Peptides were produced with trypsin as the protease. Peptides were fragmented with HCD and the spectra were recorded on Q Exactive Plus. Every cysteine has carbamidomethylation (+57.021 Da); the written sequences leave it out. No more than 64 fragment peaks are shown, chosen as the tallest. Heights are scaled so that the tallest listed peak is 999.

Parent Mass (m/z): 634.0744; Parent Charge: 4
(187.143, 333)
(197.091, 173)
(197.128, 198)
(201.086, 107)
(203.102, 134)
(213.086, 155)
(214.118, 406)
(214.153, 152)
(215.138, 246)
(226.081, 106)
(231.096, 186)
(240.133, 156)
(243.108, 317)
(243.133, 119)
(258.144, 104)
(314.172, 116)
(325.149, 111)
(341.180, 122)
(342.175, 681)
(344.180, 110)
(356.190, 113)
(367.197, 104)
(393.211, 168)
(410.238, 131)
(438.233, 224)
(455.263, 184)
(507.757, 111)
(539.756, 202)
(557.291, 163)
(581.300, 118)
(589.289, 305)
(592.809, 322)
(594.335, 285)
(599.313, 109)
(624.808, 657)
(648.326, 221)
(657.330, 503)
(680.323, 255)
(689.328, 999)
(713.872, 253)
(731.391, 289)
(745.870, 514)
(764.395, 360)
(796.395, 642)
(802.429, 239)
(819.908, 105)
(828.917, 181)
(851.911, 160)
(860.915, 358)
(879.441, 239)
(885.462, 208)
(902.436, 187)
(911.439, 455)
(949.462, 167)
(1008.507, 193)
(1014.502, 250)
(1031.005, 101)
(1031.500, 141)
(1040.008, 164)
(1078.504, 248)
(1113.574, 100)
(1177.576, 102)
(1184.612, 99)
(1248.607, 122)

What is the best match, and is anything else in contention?
1) VNQIGSLTETLEAVEM[Oxidation]AHRAGYK (high)

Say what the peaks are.
y3 367.197, y4 438.233, y5 594.335, y6 731.391, y7 802.429, y8 949.462, y9 1078.504, y9^2 539.756, y10 1177.576, y10^2 589.289, y11 1248.607, y11^2 624.808, y12^2 689.328, y13^2 745.870, y14^2 796.395, y15^2 860.915, y16^2 911.439, y19^2 1040.008, b2 214.118, b3 342.175, b4 455.263, b6 599.313, y8-CH4SO 885.462, y9-CH4SO 1014.502, y9-CH4SO^2 507.757, y10-CH4SO 1113.574, y10-CH4SO^2 557.291, y11-CH4SO 1184.612, y11-CH4SO^2 592.809, y12-CH4SO^2 657.330, y12-H2O^2 680.323, y13-CH4SO^2 713.872, y14-CH4SO^2 764.395, y15-CH4SO^2 828.917, y15-H2O^2 851.911, y16-CH4SO^2 879.441, y16-H2O^2 902.436, y19-H2O^2 1031.005, y19-NH3^2 1031.500, b2-NH3 197.091, b3-NH3 325.149, b6-H2O 581.300, int(LT-CO) 187.143, int(LT-H2O) 197.128, int(EA) 201.086, int(TE-CO) 203.102, int(TE-H2O) 213.086, int(LT) 215.138, int(TE) 231.096, int(IGS-H2O) 240.133, int(NQ) 243.108, int(LE) 243.133, int(IGS) 258.144, int(LTE) 344.180, int(NQI) 356.190